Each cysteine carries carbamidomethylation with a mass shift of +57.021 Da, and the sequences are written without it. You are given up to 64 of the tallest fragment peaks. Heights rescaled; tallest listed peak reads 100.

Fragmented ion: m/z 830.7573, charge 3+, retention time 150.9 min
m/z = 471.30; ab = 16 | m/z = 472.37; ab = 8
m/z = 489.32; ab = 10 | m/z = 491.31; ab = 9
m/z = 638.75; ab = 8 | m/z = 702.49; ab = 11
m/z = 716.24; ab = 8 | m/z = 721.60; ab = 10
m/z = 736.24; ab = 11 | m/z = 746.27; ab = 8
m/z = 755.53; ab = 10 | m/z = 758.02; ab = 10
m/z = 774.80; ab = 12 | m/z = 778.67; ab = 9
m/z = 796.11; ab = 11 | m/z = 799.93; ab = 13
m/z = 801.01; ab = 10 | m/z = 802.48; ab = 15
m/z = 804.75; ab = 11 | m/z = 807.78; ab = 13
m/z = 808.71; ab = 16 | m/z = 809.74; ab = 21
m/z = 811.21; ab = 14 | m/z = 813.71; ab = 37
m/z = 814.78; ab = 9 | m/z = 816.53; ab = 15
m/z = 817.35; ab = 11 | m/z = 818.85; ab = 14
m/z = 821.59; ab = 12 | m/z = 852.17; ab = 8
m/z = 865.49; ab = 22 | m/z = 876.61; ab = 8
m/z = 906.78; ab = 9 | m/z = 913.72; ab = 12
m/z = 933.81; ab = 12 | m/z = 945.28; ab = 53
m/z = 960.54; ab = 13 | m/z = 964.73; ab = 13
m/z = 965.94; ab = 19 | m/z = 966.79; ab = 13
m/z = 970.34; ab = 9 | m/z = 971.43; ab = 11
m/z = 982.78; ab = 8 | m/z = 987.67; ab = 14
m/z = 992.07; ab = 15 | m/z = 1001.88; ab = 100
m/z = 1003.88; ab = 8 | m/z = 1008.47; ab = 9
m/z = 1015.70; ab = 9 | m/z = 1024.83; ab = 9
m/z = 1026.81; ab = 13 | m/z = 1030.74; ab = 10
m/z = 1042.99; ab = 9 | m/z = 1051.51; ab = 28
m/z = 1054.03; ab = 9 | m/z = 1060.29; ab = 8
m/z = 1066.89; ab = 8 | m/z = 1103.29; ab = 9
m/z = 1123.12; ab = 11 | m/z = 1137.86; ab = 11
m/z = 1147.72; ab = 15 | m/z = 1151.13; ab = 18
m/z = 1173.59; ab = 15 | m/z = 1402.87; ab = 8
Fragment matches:
- 491.31: y5
- 721.60: y7
- 808.71: y8
- 865.49: y9
- 964.73: y10
- 945.28: y19(2+)
- 1001.88: y20(2+)
- 1051.51: y21(2+)
- 489.32: b5
- 1024.83: b10
- 813.71: b16(2+)
- 1137.86: b11-H2O
- 804.75: b16-H2O(2+)
Assignment: (carb)-ASSTVIPIVIMNGEAVGSMVSAGEK
How sure: outside chance, 35%

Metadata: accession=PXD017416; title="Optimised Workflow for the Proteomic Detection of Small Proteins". The sample was obtained from Bacillus subtilis subsp. subtilis str. 168. Experimental condition: strain: 168 trp+; material: cells; extract: Lys-C digest; method: LTQ Orbitrap Elite, CID. Fragmented by CID. Fragments were measured at unit resolution, so match them within 0.5 m/z.